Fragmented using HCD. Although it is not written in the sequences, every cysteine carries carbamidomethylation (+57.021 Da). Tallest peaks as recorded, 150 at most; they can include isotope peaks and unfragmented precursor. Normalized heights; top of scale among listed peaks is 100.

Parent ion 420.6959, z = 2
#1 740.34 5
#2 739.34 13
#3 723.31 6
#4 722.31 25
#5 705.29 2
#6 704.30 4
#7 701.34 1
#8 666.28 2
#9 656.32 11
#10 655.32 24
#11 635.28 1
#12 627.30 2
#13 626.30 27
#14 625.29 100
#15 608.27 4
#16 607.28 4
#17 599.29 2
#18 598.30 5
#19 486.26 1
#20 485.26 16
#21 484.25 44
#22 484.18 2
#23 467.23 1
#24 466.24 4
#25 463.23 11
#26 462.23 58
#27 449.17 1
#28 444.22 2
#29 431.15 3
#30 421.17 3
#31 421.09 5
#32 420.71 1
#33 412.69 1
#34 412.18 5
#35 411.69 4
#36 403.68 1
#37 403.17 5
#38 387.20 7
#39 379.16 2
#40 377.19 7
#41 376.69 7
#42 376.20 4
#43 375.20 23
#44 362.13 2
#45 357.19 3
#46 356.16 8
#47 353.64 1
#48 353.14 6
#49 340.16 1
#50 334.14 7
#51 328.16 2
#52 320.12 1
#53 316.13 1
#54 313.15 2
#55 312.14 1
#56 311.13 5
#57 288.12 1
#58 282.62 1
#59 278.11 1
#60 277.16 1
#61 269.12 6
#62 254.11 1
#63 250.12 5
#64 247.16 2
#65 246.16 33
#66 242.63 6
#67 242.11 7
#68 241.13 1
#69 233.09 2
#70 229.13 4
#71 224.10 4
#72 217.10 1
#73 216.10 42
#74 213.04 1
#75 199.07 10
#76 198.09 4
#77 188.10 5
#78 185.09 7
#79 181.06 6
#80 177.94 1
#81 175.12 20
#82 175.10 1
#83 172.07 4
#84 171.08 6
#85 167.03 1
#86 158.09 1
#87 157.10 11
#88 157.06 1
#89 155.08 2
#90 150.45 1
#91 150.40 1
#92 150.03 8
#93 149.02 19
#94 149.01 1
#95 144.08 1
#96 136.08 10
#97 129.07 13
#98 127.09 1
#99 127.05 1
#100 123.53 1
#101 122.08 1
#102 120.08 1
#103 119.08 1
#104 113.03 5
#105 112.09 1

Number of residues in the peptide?
7 residues long.

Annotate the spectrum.
175.12 (y1), 246.16 (y2), 375.20 (y3), 462.23 (y4), 625.29 (y5), 313.15 (y5(2+)), 739.34 (y6), 216.10 (b2), 379.16 (b3), 158.09 (y1-NH3), 229.13 (y2-NH3), 357.19 (y3-H2O), 444.22 (y4-H2O), 607.28 (y5-H2O), 608.27 (y5-NH3), 722.31 (y6-NH3), 198.09 (b2-H2O), 199.07 (b2-NH3), 362.13 (b3-NH3), 449.17 (b4-NH3), 188.10 (a2), 411.69 (precursor-H2O(2+)), 412.18 (precursor-NH3(2+)), 250.12 (int. NY-CO), 278.11 (int. NY), 112.09 (immonium R-NH3), 136.08 (immonium Y), 217.10 (b2 iso1), 247.16 (y2 iso1), 412.69 (precursor-NH3(2+) iso1), 463.23 (y4 iso1), 626.30 (y5 iso1), 627.30 (y5 iso2), 723.31 (y6-NH3 iso1), 740.34 (y6 iso1)

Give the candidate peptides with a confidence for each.
TNYSEAR, probability 99%
Likely co-fragmented peptide: SPGNPPDR (2+, m/z 420.20): 185.09 (b2), 242.11 (b3), 356.16 (b4), 387.20 (y3), 484.25 (y4), 598.30 (y5), 655.32 (y6)